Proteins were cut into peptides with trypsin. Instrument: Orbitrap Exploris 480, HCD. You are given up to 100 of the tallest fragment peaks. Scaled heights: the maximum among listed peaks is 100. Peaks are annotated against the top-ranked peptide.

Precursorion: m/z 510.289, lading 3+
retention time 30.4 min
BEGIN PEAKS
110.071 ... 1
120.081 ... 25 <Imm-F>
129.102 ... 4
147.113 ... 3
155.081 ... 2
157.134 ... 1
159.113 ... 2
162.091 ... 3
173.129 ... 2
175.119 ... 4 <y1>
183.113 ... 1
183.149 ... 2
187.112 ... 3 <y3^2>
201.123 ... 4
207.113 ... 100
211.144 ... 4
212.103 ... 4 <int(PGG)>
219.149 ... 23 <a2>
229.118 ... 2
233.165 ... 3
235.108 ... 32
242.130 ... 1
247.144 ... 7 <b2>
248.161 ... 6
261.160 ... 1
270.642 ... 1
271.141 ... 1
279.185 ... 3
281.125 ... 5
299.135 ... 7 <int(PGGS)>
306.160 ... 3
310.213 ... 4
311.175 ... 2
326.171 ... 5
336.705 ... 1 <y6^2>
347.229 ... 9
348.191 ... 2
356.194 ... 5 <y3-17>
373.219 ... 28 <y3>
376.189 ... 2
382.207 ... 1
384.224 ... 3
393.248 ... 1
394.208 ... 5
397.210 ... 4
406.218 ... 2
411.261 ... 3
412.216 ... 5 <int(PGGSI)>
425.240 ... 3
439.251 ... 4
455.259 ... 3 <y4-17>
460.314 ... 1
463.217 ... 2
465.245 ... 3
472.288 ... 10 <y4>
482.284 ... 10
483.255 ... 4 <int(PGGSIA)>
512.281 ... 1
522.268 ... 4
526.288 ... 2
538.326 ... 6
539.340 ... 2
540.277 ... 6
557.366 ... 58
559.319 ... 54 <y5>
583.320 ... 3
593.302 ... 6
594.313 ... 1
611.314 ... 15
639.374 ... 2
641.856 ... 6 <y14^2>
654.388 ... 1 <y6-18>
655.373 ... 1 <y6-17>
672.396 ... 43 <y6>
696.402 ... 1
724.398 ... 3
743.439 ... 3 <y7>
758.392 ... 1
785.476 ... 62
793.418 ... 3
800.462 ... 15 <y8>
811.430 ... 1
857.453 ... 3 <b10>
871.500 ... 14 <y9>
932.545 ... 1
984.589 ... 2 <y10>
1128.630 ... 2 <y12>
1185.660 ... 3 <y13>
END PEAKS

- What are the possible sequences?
  FVPGGSIAGAISVPTR
Estimated confidence: high
Also possible: n/a

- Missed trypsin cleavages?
  It has none.

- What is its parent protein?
  Peptidase M42 family protein (Amuc_0867, B2UQG5), residues 300 to 315.

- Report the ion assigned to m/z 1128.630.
  You are looking at y12 at m/z 1128.630, which corresponds to the last 12 residues (GSIAGAISVPTR), charge 1+.